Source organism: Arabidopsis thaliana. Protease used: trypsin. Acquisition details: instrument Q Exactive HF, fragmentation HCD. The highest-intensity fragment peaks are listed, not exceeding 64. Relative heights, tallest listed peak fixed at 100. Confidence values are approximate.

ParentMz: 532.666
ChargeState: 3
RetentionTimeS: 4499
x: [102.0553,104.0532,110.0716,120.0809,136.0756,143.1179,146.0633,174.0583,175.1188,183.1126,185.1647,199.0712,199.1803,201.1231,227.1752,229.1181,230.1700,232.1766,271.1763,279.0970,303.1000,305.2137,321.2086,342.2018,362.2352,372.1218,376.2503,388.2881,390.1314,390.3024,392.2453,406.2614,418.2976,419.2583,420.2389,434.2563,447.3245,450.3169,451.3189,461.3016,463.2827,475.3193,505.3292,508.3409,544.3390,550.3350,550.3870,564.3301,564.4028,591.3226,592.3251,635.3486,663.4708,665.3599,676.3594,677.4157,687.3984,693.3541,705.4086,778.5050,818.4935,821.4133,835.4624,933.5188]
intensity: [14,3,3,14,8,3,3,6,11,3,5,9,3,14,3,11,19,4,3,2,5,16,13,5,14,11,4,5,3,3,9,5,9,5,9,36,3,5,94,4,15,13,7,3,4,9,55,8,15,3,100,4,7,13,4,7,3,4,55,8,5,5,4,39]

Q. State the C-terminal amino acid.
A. Lysine (K).

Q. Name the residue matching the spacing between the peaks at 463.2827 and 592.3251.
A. The gap is 129.0424, which matches glutamate (E), residue mass 129.0426.

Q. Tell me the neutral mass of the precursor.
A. Mass (neutral) 1594.976 Da, computed as (m/z − 1.00728) × 3.

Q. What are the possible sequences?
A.
1. (+304.21)-SAEILDIVK(+304.21) 99%

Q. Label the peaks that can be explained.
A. 102.0553 = immonium E; 199.1803 = int IL-CO; 201.1231 = int LD-CO; 227.1752 = int IL; 229.1181 = int LD; 305.2137 = tag ion; 342.2018 = int ILD; 392.2453 = b1; 451.3189 = y1; 463.2827 = b2; 550.3870 = y2; 564.3301 = a3; 592.3251 = b3; 663.4708 = y3; 677.4157 = a4; 687.3984 = b4-H2O; 705.4086 = b4; 778.5050 = y4; 818.4935 = b5; 933.5188 = b6

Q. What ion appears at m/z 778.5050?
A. Ion: y4. m/z: 778.5050. Corresponds to the last 4 residues (DIVK), charge 1+.